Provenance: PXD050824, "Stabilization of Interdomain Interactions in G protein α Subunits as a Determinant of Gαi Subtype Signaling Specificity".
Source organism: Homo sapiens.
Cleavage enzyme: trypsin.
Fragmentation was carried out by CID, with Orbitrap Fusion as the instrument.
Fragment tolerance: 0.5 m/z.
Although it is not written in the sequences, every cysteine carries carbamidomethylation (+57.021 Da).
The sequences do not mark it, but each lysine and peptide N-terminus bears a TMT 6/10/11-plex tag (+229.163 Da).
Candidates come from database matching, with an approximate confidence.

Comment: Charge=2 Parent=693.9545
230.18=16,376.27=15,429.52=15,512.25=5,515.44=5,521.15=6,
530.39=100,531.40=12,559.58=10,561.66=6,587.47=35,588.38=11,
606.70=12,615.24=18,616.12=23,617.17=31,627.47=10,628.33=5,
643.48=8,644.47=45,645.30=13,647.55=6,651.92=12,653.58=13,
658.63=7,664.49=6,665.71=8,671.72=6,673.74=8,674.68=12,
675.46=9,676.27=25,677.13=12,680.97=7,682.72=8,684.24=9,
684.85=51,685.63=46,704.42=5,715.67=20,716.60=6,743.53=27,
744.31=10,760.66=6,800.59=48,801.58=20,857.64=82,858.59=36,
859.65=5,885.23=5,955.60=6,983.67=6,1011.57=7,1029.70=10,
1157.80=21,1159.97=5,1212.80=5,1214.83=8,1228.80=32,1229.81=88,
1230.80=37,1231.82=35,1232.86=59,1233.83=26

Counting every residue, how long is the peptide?
Number of residues: 7.

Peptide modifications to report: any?
No modification to report.

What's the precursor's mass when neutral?
Applying (m/z − 1.00728) × 2 yields 1385.894 Da.

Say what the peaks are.
530.39 is y3; 857.64 is b4; 684.85 is parent-H2O++; 800.59 is y6; 644.47 is y4 or b2; 858.59 is b4 M+1; 587.47 is b1; 743.53 is y5 or b3; 715.67 is a3; 801.58 is y6 M+1; 429.52 is b4++; 376.27 is y1; 531.40 is y3 M+1; 588.38 is b1 M+1; 627.47 is b2-NH3; 559.58 is a1; 1011.57 is b6; 983.67 is a6; 628.33 is b2-NH3 M+1

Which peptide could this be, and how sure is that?
KGVNPGK, 95%

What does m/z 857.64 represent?
The ion observed at m/z 857.64 is b4. It represents the first 4 residues (KGVN), charge 1+.

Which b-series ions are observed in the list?
b1, b4 and b6.

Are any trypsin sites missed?
No cut occurred after K1, so the count is 1.